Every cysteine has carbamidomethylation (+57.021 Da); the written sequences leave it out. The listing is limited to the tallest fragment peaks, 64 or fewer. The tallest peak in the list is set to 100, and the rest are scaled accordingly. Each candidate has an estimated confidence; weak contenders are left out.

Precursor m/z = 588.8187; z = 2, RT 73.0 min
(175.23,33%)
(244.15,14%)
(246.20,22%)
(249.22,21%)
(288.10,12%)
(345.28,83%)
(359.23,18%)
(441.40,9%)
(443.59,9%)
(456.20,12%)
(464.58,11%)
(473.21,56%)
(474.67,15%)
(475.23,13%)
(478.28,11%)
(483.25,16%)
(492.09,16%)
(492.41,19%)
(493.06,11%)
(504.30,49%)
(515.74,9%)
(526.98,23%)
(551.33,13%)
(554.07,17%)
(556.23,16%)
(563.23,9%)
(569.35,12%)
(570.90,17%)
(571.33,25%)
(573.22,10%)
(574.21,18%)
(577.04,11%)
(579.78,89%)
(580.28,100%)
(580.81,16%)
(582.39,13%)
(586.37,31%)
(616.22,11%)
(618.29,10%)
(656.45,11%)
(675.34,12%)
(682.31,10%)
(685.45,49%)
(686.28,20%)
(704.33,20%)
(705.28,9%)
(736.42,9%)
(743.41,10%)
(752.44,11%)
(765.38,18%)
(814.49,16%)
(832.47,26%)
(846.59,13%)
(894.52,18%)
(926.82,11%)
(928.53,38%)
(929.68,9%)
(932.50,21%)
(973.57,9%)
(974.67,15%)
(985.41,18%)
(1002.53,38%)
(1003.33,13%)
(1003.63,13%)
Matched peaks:
175.23  y1 +R
288.10  y2 +I
345.28  y3 +G
473.21  y4 +Q
586.37  y5 +L
685.45  y6 +V
814.49  y7 +E
928.53  y8 +N
249.22  b2 +FT
492.09  b4 +NE
704.33  b6 +VL
832.47  b7 +Q
1002.53  b9 +GI
569.35  y5-NH3
475.23  b4-NH3
573.22  b5-H2O
579.78  p-H2O 2+
686.28  y6 iso1
705.28  b6 iso1
929.68  y8 iso1
Interpretation: FTNEVLQGIR
Reliability: 99%
Modifications: none
Precursor error: -6.0 ppm
Intensity explained: 45%
Bond coverage: 8 of 9
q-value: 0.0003
Source protein: ATP-dependent transporter ycf16 (AB1Y20_022880, A0AB34JFG9)
Taxon: Prymnesium parvum
Order not shown by the fragments: F1-T2

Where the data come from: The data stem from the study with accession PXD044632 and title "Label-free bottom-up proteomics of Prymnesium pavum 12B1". The sample derives from Prymnesium parvum. Sample details: strain: 12B1; material: lyophilized cell pellet; extract: tryptic peptides (urea/SDS lysate). The protease here was trypsin. Instrument: Orbitrap Fusion (fragmentation by CID). The fragment scans are low resolution (about ±0.5 m/z).